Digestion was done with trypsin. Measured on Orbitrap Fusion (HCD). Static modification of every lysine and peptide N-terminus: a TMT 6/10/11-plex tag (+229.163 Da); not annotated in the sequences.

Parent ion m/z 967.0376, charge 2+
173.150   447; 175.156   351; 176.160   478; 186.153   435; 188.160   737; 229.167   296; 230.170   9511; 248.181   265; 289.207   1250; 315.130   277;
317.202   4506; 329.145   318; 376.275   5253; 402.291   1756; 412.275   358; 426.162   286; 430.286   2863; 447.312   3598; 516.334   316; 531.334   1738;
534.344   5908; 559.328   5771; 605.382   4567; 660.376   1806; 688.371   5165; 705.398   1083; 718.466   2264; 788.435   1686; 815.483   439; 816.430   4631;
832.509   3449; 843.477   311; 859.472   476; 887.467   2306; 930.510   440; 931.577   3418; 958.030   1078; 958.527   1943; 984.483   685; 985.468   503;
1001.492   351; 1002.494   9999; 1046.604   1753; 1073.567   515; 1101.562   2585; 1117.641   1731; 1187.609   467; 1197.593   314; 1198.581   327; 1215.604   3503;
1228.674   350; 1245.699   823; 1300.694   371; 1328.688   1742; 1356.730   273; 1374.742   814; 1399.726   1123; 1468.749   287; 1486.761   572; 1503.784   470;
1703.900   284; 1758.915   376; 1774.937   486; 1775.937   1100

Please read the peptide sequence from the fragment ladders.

Precursor: m/z 967.0376; charge: 2+; neutral mass: 1932.061 Da.

y fragments, read from the C-terminus, starting with one water and one proton (19.018):
y1 376.275: +357.257 = K(+229.16)
y2 447.312: +71.037 = A
y3 534.344: +87.032 = S
y4 605.382: +71.038 = A
y5 718.466: +113.084 = L/I
y6 832.509: +114.043 = N
y7 931.577: +99.068 = V
y8 1046.604: +115.027 = D
y9 1117.641: +71.037 = A
y10 1245.699: +128.058 = Q
y11 1374.742: +129.043 = E
y12 1503.784: +129.042 = E
The whole peptide (MH+) lies 429.28 above the last y ion, matching a mass that would fit L/I + S, or T + V, after taking off the terminal +229.16

b ladder, starting at 1.007 for a proton, read from the N-terminus:
b1 317.202: +316.195 = S with the terminal +229.16
b2 430.286: +113.084 = L/I
b3 559.328: +129.042 = E
b4 688.371: +129.043 = E
b5 816.430: +128.059 = Q
b6 887.467: +71.037 = A
b7 1002.494: +115.027 = D
b8 1101.562: +99.068 = V
b9 1215.604: +114.042 = N
b10 1328.688: +113.084 = L/I
b11 1399.726: +71.038 = A
b12 1486.761: +87.035 = S
Step from the final b ion to the whole peptide (MH+ - H2O): 428.30 = a mass that would fit A + K(+229.16)

Calculated mass 1932.057 Da; matched peptide SLEEQADVNLASAK. The mass differences alone cannot distinguish L from I.

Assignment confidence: 0.99
Fragment assignments:
230.17  intact tag
289.21  a1
315.13  int QAD
317.20  b1
329.15  int EQA
376.28  y1
402.29  a2
412.28  b2-H2O
430.29  b2
447.31  y2
516.33  y3-H2O
531.33  a3
534.34  y3
559.33  b3
605.38  y4
660.38  a4
688.37  b4
718.47  y5
788.44  a5
815.48  y6-NH3
816.43  b5
832.51  y6
859.47  a6
887.47  b6
931.58  y7
958.03  precursor-H2O 2+
958.53  precursor-NH3 2+
984.48  b7-H2O
985.47  b7-NH3
1002.49  b7
1046.60  y8
1073.57  a8
1101.56  b8
1117.64  y9
1187.61  a9
1197.59  b9-H2O
1198.58  b9-NH3
1215.60  b9
1228.67  y10-NH3
1245.70  y10
1300.69  a10
1328.69  b10
1356.73  y11-H2O
1374.74  y11
1399.73  b11
1468.75  b12-H2O
1486.76  b12
1503.78  y12